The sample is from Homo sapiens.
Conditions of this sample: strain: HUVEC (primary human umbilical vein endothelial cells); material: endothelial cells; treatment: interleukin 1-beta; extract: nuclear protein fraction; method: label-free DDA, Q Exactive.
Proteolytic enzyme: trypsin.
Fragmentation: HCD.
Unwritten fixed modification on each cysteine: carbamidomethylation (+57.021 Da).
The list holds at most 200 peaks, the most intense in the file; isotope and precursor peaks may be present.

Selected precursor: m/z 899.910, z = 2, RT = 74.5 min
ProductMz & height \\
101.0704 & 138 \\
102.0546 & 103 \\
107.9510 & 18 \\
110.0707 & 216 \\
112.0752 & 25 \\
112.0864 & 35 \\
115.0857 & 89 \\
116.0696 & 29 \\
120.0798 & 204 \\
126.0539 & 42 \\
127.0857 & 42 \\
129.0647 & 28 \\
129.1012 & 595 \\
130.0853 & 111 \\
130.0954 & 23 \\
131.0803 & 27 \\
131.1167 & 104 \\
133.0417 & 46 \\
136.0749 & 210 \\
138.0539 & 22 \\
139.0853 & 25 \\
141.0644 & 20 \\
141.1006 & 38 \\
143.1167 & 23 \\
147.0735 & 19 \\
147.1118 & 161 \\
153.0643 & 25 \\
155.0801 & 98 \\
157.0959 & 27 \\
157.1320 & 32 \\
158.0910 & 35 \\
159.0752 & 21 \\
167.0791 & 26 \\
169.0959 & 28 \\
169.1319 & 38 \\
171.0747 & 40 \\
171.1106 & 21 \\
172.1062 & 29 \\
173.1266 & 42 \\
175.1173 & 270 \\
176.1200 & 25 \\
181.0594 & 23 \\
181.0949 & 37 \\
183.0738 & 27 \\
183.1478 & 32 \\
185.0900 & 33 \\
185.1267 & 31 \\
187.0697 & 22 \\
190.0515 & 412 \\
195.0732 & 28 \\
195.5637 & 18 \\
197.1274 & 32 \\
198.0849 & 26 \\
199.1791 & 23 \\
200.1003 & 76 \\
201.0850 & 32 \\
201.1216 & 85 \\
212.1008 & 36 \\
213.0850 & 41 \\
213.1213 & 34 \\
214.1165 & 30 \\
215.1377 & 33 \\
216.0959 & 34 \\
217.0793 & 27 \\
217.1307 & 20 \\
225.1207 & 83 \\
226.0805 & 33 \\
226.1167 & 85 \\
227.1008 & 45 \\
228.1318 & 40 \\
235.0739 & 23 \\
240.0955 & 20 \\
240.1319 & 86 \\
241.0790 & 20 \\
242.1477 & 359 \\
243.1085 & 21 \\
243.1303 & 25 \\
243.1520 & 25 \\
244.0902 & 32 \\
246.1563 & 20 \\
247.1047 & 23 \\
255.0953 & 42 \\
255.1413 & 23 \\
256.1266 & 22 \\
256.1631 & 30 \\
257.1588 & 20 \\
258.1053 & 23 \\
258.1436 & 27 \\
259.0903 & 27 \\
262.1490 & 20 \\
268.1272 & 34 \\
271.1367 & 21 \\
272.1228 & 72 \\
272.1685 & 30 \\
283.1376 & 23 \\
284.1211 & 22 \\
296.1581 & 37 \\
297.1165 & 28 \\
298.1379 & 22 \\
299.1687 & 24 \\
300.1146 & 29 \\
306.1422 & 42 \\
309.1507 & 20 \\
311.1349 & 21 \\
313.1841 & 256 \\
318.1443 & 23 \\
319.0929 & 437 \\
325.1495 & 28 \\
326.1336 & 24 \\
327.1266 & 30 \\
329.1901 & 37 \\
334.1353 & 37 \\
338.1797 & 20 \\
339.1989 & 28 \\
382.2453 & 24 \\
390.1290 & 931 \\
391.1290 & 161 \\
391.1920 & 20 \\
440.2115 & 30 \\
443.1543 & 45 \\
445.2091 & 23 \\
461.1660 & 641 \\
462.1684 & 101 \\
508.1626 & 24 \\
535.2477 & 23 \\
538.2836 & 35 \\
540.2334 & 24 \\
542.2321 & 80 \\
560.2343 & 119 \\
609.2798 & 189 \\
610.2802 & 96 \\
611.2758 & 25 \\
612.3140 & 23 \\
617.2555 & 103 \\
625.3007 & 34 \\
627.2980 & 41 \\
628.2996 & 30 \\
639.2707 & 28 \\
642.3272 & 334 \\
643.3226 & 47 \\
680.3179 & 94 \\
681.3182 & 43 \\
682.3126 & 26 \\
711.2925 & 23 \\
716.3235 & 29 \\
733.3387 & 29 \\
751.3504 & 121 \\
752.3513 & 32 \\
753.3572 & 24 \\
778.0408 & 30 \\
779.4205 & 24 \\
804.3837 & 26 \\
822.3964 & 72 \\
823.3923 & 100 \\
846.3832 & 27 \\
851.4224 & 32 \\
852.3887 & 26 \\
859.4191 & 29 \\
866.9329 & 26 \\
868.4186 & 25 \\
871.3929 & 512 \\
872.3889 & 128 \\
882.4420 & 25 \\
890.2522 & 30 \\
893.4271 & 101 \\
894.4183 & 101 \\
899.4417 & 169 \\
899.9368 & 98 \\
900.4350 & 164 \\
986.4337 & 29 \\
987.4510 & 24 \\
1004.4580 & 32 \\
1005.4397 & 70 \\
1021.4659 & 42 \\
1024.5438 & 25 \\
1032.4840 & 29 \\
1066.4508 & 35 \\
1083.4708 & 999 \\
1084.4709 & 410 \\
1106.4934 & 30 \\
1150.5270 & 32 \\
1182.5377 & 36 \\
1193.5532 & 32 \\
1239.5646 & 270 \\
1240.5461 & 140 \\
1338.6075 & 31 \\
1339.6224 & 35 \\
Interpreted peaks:
- y1, 175.1173
- y2, 272.1685
- y3, 329.1901
- y7, 642.3272
- y10, 871.3929
- y12, 1083.4708
- y13, 1182.5377
- y14, 1239.5646
- b1, 190.0515
- b2, 319.0929
- b3, 390.1290
- b4, 461.1660
- b5, 560.2343
- b6, 617.2555
- b7, 716.3235
- y1-17, 158.0910
- y2-17, 255.1413
- y7-17, 625.3007
- y12-17, 1066.4508
- y14-18^2, 611.2758
- b2-64, 255.0953
- b3-64, 326.1336
- b4-18, 443.1543
- internal GP-28, 127.0857
- internal GA, 129.0647
- internal VG-28, 129.1012
- internal AV-28, 143.1167
- internal GP, 155.0801
- internal VG, 157.0959
- internal VP-28, 169.1319
- internal AV, 171.1106
- internal EA-18, 183.0738
- internal PD-28, 185.0900
- internal VP, 197.1274
- internal EA, 201.0850
- internal PD, 213.0850
- internal DQ-28, 216.0959
- internal AGP, 226.1167
- internal AVG, 228.1318
- internal AAV, 242.1477
- internal QGG, 243.1085
- internal DQ, 244.0902
- internal VGV, 256.1631
- internal EAA, 272.1228
- internal GAGP, 283.1376
- internal AAVG, 299.1687
- internal PDGG, 327.1266
- imm(Q), 101.0704
- imm(E), 102.0546
- imm(R-17), 112.0864
- y1 isotope, 176.1200
- internal AAV isotope, 243.1520
- b3 isotope, 391.1290
- b4 isotope, 462.1684
- y10 isotope, 872.3889
- y12 isotope, 1084.4709
Best hit: (+42.01)-M(+15.99)EAAVGVPDGGDQGGAGPR
ID confidence: 0.99
Modifications: acetylation on the N-terminus and oxidation on M1
Formula: C72H115N23O29S
Calculated monoisotopic mass: 1797.7952 Da
Intensity explained: 57%
Bonds covered: 12 of 18
Source protein: OTU domain-containing protein 4 (OTUD4, Q01804)